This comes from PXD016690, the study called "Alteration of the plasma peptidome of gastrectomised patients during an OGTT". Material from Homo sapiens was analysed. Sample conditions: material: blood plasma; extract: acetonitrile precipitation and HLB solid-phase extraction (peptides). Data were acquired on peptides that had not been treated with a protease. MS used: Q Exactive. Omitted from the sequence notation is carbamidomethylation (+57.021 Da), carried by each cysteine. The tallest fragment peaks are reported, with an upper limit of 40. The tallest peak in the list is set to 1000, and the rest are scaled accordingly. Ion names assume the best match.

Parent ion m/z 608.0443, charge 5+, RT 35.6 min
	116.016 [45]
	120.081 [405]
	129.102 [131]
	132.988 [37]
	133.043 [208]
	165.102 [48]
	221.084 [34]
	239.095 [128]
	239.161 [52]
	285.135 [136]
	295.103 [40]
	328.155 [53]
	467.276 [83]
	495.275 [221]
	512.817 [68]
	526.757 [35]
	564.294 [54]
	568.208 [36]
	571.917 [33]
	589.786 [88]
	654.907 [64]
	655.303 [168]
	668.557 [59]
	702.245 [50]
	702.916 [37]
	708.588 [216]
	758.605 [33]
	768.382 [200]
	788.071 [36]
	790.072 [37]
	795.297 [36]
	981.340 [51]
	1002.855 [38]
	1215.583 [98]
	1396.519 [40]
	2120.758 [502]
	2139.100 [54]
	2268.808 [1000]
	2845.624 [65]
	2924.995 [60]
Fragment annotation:
mz,ion
2268.808,y17
285.135,b2
495.275,b4
655.303,b5
328.155,b5 2+
768.382,b6
467.276,a4
120.081,F immonium
133.043,C(cam) immonium
Assignment: HFPICIFCCGCCHRSKCGMCCKT
ID confidence: tentative, 60%
Precursor neutral mass: 3035.185 Da